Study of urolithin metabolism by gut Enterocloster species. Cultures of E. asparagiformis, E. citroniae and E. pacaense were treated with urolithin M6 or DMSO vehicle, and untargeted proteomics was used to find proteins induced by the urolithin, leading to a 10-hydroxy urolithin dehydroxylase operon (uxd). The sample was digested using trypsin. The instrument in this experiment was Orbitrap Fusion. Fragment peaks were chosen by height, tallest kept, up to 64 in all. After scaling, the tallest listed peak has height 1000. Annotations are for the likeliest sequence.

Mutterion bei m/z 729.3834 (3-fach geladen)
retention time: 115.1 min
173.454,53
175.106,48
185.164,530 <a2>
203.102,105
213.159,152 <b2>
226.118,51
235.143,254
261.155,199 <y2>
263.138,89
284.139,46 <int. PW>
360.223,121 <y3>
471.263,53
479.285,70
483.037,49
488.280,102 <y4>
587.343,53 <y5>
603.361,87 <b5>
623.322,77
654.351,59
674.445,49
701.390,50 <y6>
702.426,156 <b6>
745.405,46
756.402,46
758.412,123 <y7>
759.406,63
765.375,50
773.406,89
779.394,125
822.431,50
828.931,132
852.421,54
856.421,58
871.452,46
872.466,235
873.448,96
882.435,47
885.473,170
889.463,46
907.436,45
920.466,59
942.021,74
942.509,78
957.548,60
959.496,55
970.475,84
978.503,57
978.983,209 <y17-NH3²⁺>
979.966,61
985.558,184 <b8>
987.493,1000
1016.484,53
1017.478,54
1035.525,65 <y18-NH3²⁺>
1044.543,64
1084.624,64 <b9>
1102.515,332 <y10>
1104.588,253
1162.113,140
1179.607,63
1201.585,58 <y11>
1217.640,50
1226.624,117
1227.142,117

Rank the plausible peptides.
VISFRVPWVDDNGNVQVNK, confident, 99%

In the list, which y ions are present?
y2, y3, y4, y5, y6, y7, y10 and y11.

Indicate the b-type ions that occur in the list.
b2, b5, b6, b8 and b9.

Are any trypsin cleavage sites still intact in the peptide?
The count is 1, after R5.